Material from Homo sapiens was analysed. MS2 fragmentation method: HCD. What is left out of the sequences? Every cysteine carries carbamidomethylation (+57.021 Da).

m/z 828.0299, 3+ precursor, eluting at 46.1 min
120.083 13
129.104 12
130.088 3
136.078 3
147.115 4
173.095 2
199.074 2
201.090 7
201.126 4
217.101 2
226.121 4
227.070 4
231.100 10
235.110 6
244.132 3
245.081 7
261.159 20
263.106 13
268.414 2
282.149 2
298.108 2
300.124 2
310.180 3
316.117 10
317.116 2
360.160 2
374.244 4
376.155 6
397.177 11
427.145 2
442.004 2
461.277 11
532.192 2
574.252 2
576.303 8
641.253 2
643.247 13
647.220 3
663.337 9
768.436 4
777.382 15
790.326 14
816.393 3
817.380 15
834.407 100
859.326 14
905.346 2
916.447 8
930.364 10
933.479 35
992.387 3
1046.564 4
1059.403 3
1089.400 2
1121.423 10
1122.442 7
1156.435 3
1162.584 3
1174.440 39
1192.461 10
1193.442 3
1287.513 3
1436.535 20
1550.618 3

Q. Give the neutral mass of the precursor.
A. Using (m/z − 1.00728) × 3, the mass is 2481.068 Da.

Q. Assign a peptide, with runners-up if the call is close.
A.
- FDPPSDMDSEAEDLVGNSDSLNK - 99%

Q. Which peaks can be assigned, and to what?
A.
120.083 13 F immonium
129.104 12 y1-H2O
130.088 3 y1-NH3
136.078 3 ?
147.115 4 y1
173.095 2 int EA-CO
199.074 2 ?
201.090 7 int EA
201.126 4 int SL
217.101 2 ?
226.121 4 ?
227.070 4 int ED-H2O
231.100 10 ?
235.110 6 a2
244.132 3 y2-NH3
245.081 7 int ED
261.159 20 y2
263.106 13 b2
268.414 2 ?
282.149 2 int PPS
298.108 2 int AED-H2O
300.124 2 int PSD
310.180 3 ?
316.117 10 int AED
317.116 2 int NSD
360.160 2 b3
374.244 4 y3
376.155 6 ?
397.177 11 int DPPS
427.145 2 ?
442.004 2 ?
461.277 11 y4
532.192 2 ?
574.252 2 ?
576.303 8 y5
641.253 2 ?
643.247 13 int PPSDMD
647.220 3 ?
663.337 9 y6
768.436 4 ?
777.382 15 y7
790.326 14 ?
816.393 3 y8-H2O
817.380 15 y8-NH3
834.407 100 y8
859.326 14 ?
905.346 2 b8
916.447 8 y9-NH3
930.364 10 ?
933.479 35 y9
992.387 3 b9
1046.564 4 y10
1059.403 3 ?
1089.400 2 ?
1121.423 10 b10
1122.442 7 ?
1156.435 3 ?
1162.584 3 ?
1174.440 39 b11-H2O
1192.461 10 b11
1193.442 3 ?
1287.513 3 ?
1436.535 20 b13
1550.618 3 ?

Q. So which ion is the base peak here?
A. What appears at m/z 834.407 is y8, namely the last 8 residues (GNSDSLNK), charge 1+.

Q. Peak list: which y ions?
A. y1, y2, y3, y4, y5, y6, y7, y8, y9 and y10.

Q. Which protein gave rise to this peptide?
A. Golgin subfamily A member 4 (GOLGA4, Q13439), residues 114 to 136.

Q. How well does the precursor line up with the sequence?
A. The theoretical value, m/z 828.0236, yields a relative error of +7.6 ppm.